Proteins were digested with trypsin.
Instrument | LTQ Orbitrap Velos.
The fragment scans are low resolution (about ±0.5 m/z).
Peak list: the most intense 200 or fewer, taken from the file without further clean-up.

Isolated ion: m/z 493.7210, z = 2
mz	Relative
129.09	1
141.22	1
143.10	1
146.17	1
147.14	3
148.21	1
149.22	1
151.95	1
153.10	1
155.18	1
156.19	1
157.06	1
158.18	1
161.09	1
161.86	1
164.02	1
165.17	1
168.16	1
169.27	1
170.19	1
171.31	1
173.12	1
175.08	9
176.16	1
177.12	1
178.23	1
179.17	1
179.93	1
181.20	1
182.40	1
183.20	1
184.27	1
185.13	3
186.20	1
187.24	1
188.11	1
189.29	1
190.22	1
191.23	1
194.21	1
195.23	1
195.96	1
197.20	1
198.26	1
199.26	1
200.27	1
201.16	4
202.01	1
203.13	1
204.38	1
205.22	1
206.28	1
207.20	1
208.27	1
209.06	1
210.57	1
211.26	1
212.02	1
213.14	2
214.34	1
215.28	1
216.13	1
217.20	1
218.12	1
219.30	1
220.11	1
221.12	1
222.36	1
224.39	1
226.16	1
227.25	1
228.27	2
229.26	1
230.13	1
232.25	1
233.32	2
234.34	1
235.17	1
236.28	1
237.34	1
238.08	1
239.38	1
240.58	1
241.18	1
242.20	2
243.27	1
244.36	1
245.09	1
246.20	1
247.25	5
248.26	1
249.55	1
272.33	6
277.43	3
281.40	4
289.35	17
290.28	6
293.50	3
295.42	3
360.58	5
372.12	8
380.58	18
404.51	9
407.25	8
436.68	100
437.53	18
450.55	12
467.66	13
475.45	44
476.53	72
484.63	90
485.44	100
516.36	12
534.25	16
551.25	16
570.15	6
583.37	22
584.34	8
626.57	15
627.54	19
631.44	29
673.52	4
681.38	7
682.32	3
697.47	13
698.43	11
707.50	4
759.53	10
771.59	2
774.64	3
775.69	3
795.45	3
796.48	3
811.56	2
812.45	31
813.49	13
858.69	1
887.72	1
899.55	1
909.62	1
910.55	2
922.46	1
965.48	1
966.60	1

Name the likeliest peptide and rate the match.
SSDNFFNR - high, 99%

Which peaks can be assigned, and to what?
a2 147.14
b2 or y1 175.08
y2 289.35
b4 404.51
y3 436.68
y3 isotope 437.53
y7++ 450.55
prec-H2O++ 484.63
b5-NH3 534.25
b5 551.25
y4 583.37
y4 isotope 584.34
b6-NH3 681.38
b6-NH3 isotope 682.32
y5 697.47
y6 812.45
y6 isotope 813.49